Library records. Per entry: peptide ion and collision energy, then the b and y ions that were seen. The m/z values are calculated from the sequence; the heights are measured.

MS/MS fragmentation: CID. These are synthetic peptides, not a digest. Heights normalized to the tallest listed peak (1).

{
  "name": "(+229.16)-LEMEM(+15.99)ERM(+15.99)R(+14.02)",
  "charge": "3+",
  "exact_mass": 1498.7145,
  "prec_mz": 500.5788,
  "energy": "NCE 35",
  "productMz": [189.135,246.639,311.160,336.170,343.254,384.678,449.199,472.297,492.271,514.720,579.241,582.783,603.337,621.314,656.301,732.380,879.415,1008.458],
  "RelativeIntensity": [0.25,0.36,0.08,0.08,0.13,0.62,0.36,1.00,0.15,0.45,0.06,0.22,0.49,0.02,0.43,0.98,0.03,0.14],
  "ion": ["y1","y3^2","y4^2","y2","b1","y5^2","y6^2","b2","y3","y7^2","y8^2","b7^2","b3","y4","b8^2","b4","b5","b6"]
}

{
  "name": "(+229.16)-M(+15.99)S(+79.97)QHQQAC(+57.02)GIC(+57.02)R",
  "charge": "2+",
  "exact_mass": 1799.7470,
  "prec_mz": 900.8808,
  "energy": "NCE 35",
  "productMz": [335.150,377.206,432.694,448.234,496.724,505.255,533.223,544.204,629.282,665.286,672.263,677.268,712.782,733.810,736.323,809.321,813.825,864.381,937.380,992.440,1065.439,1129.499,1136.476,1257.557,1296.506,1353.528,1424.556,1466.612,1626.643],
  "RelativeIntensity": [0.12,0.10,0.02,0.06,0.04,0.14,0.13,0.16,0.08,0.32,0.02,0.15,0.31,0.01,0.36,0.47,0.20,1.00,0.15,0.32,0.29,0.43,0.15,0.50,0.09,0.04,0.07,0.10,0.08],
  "ion": ["y2","b1","y7^2","y3","y8^2","y4","b6^2","b2","y10^2","y5","b3","b9^2","y11^2","b10^2","y6","b4","b11^2","y7","b5","y8","b6","y9","b7","y10","b8","b9","y11","b10","b11"]
}

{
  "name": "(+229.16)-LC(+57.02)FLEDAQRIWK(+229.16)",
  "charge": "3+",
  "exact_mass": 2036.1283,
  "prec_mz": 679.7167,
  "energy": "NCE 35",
  "productMz": [343.254,376.276,416.274,480.303,503.285,515.822,562.355,573.335,637.856,650.353,681.856,694.398,738.398,763.437,767.933,831.540,847.948,892.480,1007.507,1030.636,1078.544,1206.603],
  "RelativeIntensity": [0.04,0.11,0.01,0.01,0.03,1.00,0.18,0.20,0.02,0.07,0.01,0.02,0.03,0.06,0.03,0.03,0.18,0.11,0.37,0.01,0.03,0.01],
  "ion": ["b1","y1","y4^2","y5^2","b2","y6^2","y2","y7^2","y8^2","b3","b9^2","y9^2","b10^2","b4","y10^2","y4","y11^2","b5","b6","y6","b7","b8"]
}

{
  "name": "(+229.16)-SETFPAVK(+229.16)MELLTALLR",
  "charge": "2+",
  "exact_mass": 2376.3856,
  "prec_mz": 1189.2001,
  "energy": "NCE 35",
  "productMz": [401.287,446.245,472.324,530.315,547.292,573.372,659.892,686.456,694.361,708.944,725.412,758.478,789.934,791.414,793.997,799.540,842.523,846.476,862.451,903.018,916.057,928.583,953.542,961.519,966.581,989.060,1031.103,1045.602,1059.623,1102.144,1318.777,1416.881,1449.818,1515.949,1578.860,1586.986,1684.039,1691.944,1805.028,1831.108,1906.076,1932.155,1977.113],
  "RelativeIntensity": [0.02,0.18,0.04,0.02,0.23,0.05,0.03,0.04,0.37,0.03,0.04,0.07,0.10,0.05,0.03,0.24,0.51,0.11,0.11,0.08,0.20,0.11,0.12,0.12,0.37,0.20,0.19,0.22,0.19,0.20,0.13,0.34,0.06,0.15,0.16,0.08,1.00,0.07,0.05,0.12,0.03,0.13,0.02],
  "ion": ["y3","b2","y4","y9^2","b3","y5","b8^2","y6","b4","y10^2","b9^2","y11^2","b10^2","b5","y12^2","y7","y13^2","b11^2","b6","b12^2","y14^2","y8","b13^2","b7","y15^2","b14^2","y16^2","b15^2","y9","b16^2","b8","y10","b9","y11","b10","y12","y13","b11","b12","y14","b13","y15","b14"]
}

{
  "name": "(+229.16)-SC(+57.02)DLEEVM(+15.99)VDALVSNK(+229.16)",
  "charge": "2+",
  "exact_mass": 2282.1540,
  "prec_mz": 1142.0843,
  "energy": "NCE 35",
  "productMz": [376.276,490.319,577.351,592.260,676.419,705.344,789.503,834.386,860.540,963.429,975.567,1062.497,1074.636,1209.533,1221.671,1308.601,1320.740,1423.628,1449.782,1494.665,1578.825,1607.749,1691.909,1706.818],
  "RelativeIntensity": [0.19,0.11,0.52,0.78,0.22,0.11,0.15,0.33,1.00,0.52,0.33,0.59,0.22,0.11,0.15,0.07,0.11,0.37,0.11,0.07,0.04,0.11,0.11,0.11],
  "ion": ["y1","y2","y3","b3","y4","b4","y5","b5","y6","b6","y7","b7","y8","b8","y9","b9","y10","b10","y11","b11","y12","b12","y13","b13"]
}

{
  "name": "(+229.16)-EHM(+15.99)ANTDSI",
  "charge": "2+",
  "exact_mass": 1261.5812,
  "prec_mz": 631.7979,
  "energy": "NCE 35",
  "productMz": [219.134,357.676,359.213,414.697,435.209,465.221,496.272,522.734,549.251,566.251,620.289,643.307,714.344,767.324,828.387,929.435,1044.462],
  "RelativeIntensity": [0.01,0.01,0.02,0.10,0.03,0.13,0.11,1.00,0.05,0.61,0.03,0.06,0.08,0.02,0.09,0.03,0.02],
  "ion": ["y2","b4^2","b1","b5^2","y4","b6^2","b2","b7^2","y5","b8^2","y6","b3","b4","y7","b5","b6","b7"]
}

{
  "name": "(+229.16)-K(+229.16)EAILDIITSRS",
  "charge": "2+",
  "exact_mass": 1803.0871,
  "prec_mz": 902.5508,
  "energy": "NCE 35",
  "productMz": [349.183,450.231,563.315,564.855,587.428,621.397,676.399,677.939,716.471,728.463,771.979,787.508,791.426,850.030,1013.676,1017.594,1088.631,1128.703,1217.674,1241.787,1354.871,1455.919],
  "RelativeIntensity": [0.02,0.03,0.04,0.28,0.10,0.17,1.00,0.28,0.16,0.03,0.03,0.13,0.08,0.51,0.06,0.03,0.12,0.99,0.11,0.06,0.06,0.01],
  "ion": ["y3","y4","y5","b6^2","b1","b7^2","y6","b8^2","b2","b9^2","b10^2","b3","y7","b11^2","b5","y9","y10","b6","y11","b7","b8","b9"]
}

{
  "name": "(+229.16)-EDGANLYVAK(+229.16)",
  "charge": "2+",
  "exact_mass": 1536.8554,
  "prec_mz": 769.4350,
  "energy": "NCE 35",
  "productMz": [359.213,376.276,447.313,474.240,531.261,546.381,602.298,709.445,716.341,822.529,829.425,936.572,992.489,1007.609,1064.630,1091.557,1162.594,1179.657],
  "RelativeIntensity": [0.17,0.32,0.47,0.89,0.09,0.35,0.15,0.47,0.41,0.20,0.37,0.21,0.48,0.06,1.00,0.41,0.23,0.24],
  "ion": ["b1","y1","y2","b2","b3","y3","b4","y4","b5","y5","b6","y6","b7","y7","y8","b8","b9","y9"]
}

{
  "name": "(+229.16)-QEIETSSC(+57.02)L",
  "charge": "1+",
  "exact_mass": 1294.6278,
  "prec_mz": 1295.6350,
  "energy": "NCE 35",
  "productMz": [487.271,600.355,729.398,830.446,917.478,938.414,1004.510,1164.540],
  "RelativeIntensity": [0.53,0.52,1.00,0.55,0.57,0.01,0.39,0.51],
  "ion": ["b2","b3","b4","b5","b6","y8","b7","b8"]
}

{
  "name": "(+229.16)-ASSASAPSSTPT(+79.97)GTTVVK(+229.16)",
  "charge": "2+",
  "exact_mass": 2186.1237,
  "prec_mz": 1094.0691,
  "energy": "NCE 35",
  "productMz": [376.276,388.239,475.344,546.308,574.413,633.341,650.342,675.460,704.378,742.384,776.508,777.903,801.430,821.419,833.529,888.462,900.453,943.969,975.494,1014.543,1076.542,1111.596,1173.595,1212.644,1299.676,1354.609,1386.708,1411.630,1483.761,1554.798,1641.830,1712.867,1799.899,1811.863],
  "RelativeIntensity": [0.20,0.04,0.24,0.20,0.08,0.34,0.01,0.14,0.82,0.04,0.06,0.02,0.08,0.01,0.88,0.17,0.03,0.06,0.11,0.19,1.00,0.08,0.03,0.04,0.03,0.02,0.21,0.04,0.29,0.06,0.06,0.04,0.02,0.08],
  "ion": ["y1","b2","y2","b4","y3","b5","y10^2","y4","b6","y12^2","y5","y13^2","b7","y14^2","y6","b8","y16^2","y17^2","b9","y7","b10","y8","b11","y9","y10","b12","y11","b13","y12","y13","y14","y15","y16","b17"]
}

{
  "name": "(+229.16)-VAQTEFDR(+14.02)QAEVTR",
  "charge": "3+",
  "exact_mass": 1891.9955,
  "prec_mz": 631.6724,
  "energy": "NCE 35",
  "productMz": [188.121,276.167,329.239,352.190,375.235,400.276,437.249,494.762,504.278,528.334,568.296,575.315,595.822,659.851,683.341,695.370,703.373,747.371,758.425,759.891,782.889,809.425,859.949,873.490,905.493,1020.520,1135.585,1190.637],
  "RelativeIntensity": [0.01,0.05,0.19,0.01,0.32,0.14,0.92,0.01,0.12,0.19,0.52,0.28,0.14,0.08,0.08,0.17,0.25,0.09,0.48,1.00,0.60,0.56,0.62,0.06,0.08,0.57,0.02,0.02],
  "ion": ["y3^2","y2","b1","y6^2","y3","b2","y7^2","y8^2","y4","b3","y9^2","y5","b8^2","b9^2","y11^2","b10^2","y6","y12^2","b5","b11^2","y13^2","b12^2","b13^2","y7","b6","b7","y9","b8"]
}